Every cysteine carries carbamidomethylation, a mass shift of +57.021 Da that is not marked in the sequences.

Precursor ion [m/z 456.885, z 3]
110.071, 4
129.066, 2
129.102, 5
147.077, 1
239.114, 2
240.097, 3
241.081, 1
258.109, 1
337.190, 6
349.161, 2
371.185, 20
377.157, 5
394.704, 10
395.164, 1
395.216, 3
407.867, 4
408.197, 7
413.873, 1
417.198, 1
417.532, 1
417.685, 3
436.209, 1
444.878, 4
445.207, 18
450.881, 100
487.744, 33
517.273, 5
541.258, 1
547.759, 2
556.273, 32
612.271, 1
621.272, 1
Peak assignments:
110.071 immonium H
240.097 b2-H2O
241.081 b2-NH3
258.109 b2
337.190 y6 2+
371.185 y9 3+
377.157 b3-H2O
394.704 y7 2+
395.164 b3
413.873 y10 3+
417.685 b6-H2O 2+
450.881 precursor-H2O 3+
487.744 y8 2+
517.273 y5
547.759 y9-NH3 2+
556.273 y9 2+
Candidates:
#1 EQHWDRPSASR (99%)
Residues the ladder does not order: P7-R11

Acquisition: Recorded for this sample: run type: standard. Fragmentation by HCD. These are synthetic peptides, not a digest.